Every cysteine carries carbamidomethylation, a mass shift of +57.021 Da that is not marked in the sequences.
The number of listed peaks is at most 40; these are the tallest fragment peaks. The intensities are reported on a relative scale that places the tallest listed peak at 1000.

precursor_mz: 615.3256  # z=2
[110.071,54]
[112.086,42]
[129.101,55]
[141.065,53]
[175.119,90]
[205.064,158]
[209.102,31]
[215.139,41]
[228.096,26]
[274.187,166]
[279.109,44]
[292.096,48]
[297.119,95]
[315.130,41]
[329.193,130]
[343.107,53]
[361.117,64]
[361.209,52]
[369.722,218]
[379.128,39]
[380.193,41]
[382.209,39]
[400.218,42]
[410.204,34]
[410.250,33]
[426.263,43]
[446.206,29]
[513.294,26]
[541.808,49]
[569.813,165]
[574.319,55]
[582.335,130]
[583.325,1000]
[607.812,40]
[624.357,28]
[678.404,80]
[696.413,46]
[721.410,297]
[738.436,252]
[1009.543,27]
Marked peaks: 175.119 y1 +R | 329.193 y3 +PG | 738.436 y7 | 369.722 y7 2+ | 426.263 y8 2+ +I | 513.294 y10 2+ +SS | 541.808 y11 2+ +G | 205.064 b2 +M[Oxidation]G | 292.096 b3 +S | 379.128 b4 +S | 624.357 y6-NH3 | 721.410 y7-NH3 | 361.209 y7-NH3 2+ | 141.065 b2-CH4SO | 228.096 b3-CH4SO | 315.130 b4-CH4SO | 361.117 b4-H2O | 583.325 prec-CH4SO 2+ | 410.250 internal-PGVR | 112.086 imm. R-NH3
Call: M[Oxidation]GSSIPGVRPGR
Confidence: 99%
Modified residues: oxidation on M1; Formula: C50H88N18O16S; Calculated monoisotopic mass: 1228.6346 Da; Backbone bonds with an ion: 7 of 11; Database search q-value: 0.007; Source protein: Protein translocase subunit SecY (secY, P0A4H0); Taxon: Synechococcus elongatus; Stretches of unproven order: P6-R9, P10-G11

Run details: This sample is of Synechococcus elongatus PCC 7942 = FACHB-805 origin. The sample: strain: PCC 7942; material: isolated thylakoid membranes; genotype: wild type; medium: BG11; treatment: growth light (40 µmol photons m-2 s-1); time: 14 days. Protein cleavage by trypsin. Spectra from Q Exactive.